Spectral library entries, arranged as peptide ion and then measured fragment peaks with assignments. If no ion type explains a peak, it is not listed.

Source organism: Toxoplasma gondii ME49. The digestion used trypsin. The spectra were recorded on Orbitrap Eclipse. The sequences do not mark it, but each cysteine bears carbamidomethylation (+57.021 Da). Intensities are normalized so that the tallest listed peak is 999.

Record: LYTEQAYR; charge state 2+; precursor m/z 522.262
84.044	23	immonium E-H2O
86.096	237	immonium L/I
101.071	20	immonium Q
102.055	12	immonium E
136.076	452	immonium Y
158.093	16	y1-NH3
175.119	79	y1
203.103	23	int TE-CO
213.088	17	int TE-H2O
231.098	19	int TE
235.109	15	int AY
237.124	14	int YT-CO
249.160	432	a2
265.119	23	int YT
277.155	98	b2
321.156	17	y2-NH3
338.184	32	y2
359.157	14	int TEQ
360.193	13	b3-H2O
375.184	23	y6-H2O^2+
378.204	22	b3
392.198	11	y3-NH3
409.221	76	y3
430.196	17	int TEQA
456.716	82	y7-H2O^2+
513.261	54	precursor-H2O^2+
519.267	12	y4-H2O
520.255	23	y4-NH3
537.281	196	y4
648.313	21	y5-H2O
666.323	200	y5
688.331	14	b6-H2O
749.359	30	y6-H2O
750.348	20	y6-NH3
767.370	999	y6
912.423	92	y7-H2O
913.413	11	y7-NH3
930.433	261	y7
P(correct): 99%

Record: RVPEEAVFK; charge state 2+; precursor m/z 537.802
84.080	227	immonium K-NH3
102.055	26	immonium E
120.080	402	immonium F
129.102	417	y1-H2O
130.086	192	y1-NH3
147.113	431	y1
256.176	26	b2
276.171	70	y2-H2O
294.181	548	y2
341.680	108	b6^2+
393.249	53	y3
464.285	37	y4
482.269	59	b4
528.799	90	precursor-H2O^2+
529.284	75	precursor-NH3^2+
576.303	65	y5-NH3
611.316	228	b5
654.355	60	a6
682.352	622	b6
753.426	612	a7
764.393	33	b7-NH3
781.421	999	b7
819.430	101	y7
900.494	284	a8
918.502	33	y8
928.488	374	b8
P(correct): 99%

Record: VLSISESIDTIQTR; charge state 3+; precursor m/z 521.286
173.128	501	int LS-CO
175.119	147	y1
185.165	468	a2
189.086	114	int SE-CO
199.072	64	int SE-H2O
201.123	264	int LS
213.160	226	b2
217.081	133	int SE
259.160	66	y4^2+
276.166	186	y2
282.181	196	b3-H2O
286.103	144	int SES-H2O
300.190	136	b3
304.113	113	int SES
386.220	65	y3-H2O
387.205	100	y3-NH3
395.267	74	b4-H2O
404.226	720	y3
517.310	408	y4
618.357	515	y5
698.371	84	b7-H2O
715.375	211	y6-H2O
733.385	999	y6
828.449	80	y7-H2O
846.471	105	y7
915.486	106	y8-H2O
933.496	141	y8
1045.515	75	y9-NH3
1149.582	174	y10
P(correct): 99%